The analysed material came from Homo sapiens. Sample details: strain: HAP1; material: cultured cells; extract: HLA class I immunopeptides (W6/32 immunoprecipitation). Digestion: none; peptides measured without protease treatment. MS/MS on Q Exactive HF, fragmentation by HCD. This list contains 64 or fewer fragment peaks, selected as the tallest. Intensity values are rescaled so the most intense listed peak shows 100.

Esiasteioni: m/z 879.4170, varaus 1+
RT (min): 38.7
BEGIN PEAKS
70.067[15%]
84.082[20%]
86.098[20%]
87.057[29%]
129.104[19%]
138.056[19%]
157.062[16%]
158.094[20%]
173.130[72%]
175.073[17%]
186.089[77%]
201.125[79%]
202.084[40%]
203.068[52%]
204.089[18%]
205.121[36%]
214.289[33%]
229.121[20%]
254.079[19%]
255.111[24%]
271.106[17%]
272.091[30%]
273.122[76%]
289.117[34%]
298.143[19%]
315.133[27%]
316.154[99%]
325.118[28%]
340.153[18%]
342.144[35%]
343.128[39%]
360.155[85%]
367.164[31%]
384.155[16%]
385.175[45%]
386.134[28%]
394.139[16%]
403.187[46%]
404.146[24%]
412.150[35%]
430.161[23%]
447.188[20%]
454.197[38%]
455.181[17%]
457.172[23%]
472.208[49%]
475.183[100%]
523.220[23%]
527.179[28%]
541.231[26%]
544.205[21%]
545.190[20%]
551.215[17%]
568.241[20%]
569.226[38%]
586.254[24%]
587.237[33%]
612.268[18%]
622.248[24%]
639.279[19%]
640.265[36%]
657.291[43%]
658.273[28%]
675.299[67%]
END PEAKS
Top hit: SLDSSNASV, 0.95
Chemical formula: C34H58N10O17
Monoisotopic mass: 878.3981 Da
Error: +13.2 ppm
Explained intensity: 43%
Bonds covered: 4 of 8
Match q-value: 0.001
Protein match: Calcium/calmodulin-dependent protein kinase type 1D (CAMK1D, Q8IU85)
Residues: 327-335
Species: Homo sapiens
Residues the ladder does not order: S1-L2, S5-A7, S8-V9
Fragment ions:
* 316.154 = b3
* 360.155 = internal-SSNA
* 201.125 = b2
* 273.122 = internal-SNA
* 173.130 = a2
* 675.299 = b7
* 472.208 = b5-18
* 403.187 = b4
* 385.175 = b4-18
* 657.291 = b7-18
* 205.121 = y2
* 289.117 = internal-SSN
* 587.237 = b6-17
* 87.057 = immonium N
* 658.273 = b7-17
* 586.254 = b6-18
* 255.111 = internal-SNA-18
* 404.146 = internal-DSSN
* 86.098 = immonium L/I
* 271.106 = internal-SSN-18